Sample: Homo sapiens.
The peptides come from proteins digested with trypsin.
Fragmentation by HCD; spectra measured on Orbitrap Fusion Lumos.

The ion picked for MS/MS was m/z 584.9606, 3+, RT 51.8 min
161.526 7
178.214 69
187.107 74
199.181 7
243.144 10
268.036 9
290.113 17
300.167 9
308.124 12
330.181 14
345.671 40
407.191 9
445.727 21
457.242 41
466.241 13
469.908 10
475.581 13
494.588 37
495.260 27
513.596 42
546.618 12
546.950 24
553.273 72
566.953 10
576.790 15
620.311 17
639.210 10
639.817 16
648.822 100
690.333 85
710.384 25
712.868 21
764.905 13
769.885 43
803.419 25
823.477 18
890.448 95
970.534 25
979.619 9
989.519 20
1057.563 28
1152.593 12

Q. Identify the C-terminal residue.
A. Arginine [R].

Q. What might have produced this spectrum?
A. DVK[+114.0429]GSYVSIHSSGFR
Assignment confidence: 99%
Also possible: -

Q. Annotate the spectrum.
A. 187.107 = a2, 290.113 = GSY-H2O internal, 300.167 = K[+114.0429]G internal, 308.124 = GSY internal, 345.671 = y6²⁺, 407.191 = GSYV internal, 445.727 = y8²⁺, 457.242 = b3, 466.241 = y4, 495.260 = y9²⁺, 513.596 = y13³⁺, 546.618 = y14³⁺, 546.950 = y14³⁺ M+1, 553.273 = y5, 576.790 = y10²⁺, 620.311 = y11²⁺, 639.817 = y12-H2O²⁺, 648.822 = y12²⁺, 690.333 = y6, 769.885 = y13²⁺, 803.419 = y7, 890.448 = y8, 989.519 = y9, 1152.593 = y10